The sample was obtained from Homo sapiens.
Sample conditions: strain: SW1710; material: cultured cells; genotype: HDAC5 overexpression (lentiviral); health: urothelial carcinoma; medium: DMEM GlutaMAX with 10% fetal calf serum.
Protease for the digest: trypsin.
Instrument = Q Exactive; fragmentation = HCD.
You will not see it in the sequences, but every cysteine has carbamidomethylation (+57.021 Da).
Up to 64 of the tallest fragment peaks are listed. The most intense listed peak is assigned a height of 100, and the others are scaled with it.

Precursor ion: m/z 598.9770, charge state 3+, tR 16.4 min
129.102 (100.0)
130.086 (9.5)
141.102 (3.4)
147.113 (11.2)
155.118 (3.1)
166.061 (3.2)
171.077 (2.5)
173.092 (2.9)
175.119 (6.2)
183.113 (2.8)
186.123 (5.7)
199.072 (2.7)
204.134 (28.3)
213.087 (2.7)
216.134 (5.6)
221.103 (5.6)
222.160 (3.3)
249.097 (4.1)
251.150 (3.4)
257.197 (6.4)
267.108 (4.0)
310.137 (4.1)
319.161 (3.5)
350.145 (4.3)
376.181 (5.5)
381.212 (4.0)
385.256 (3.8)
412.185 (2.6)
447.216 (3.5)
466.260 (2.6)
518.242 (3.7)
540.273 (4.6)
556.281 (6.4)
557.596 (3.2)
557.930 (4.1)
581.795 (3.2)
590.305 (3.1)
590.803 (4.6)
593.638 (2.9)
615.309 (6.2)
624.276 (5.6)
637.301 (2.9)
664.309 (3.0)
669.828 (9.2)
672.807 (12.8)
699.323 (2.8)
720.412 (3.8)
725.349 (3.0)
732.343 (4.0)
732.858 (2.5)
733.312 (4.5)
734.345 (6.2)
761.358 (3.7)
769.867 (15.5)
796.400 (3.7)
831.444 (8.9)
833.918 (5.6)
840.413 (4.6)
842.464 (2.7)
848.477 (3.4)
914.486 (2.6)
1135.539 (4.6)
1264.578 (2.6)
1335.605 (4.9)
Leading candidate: KKAEGGGGGGRPGAPAAGDGK (0.99)
Modified residues: none | Chemical formula: C73H123N27O26 | Theoretical neutral mass: 1793.9133 Da | Error: -2.3 ppm | Intensity explained: 57% | Bond coverage: 11 of 20 | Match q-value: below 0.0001 | Protein match: Heterogeneous nuclear ribonucleoprotein U (HNRNPU, Q00839) | Location: 214-234 | Species: Homo sapiens | Precursor neutral mass: 1793.909 Da | Residues whose order the peaks leave open: G5-R11, P12-A14, P15-A16
Assigned peaks:
- b2++, 129.102
- y2+, 204.134
- y19++, 769.867
- y1+, 147.113
- y1-NH3+, 130.086
- y17++, 669.828
- b2+, 257.197
- y20+++, 556.281
- y18++, 734.345
- y7+, 615.309
- y2-H2O+, 186.123
- y20++, 833.918
- y4+, 376.181
- y10+, 840.413
- b19++, 796.400
- y19-NH3++, 761.358
- y5+, 447.216
- y3+, 319.161
- int. PAAGD, 412.185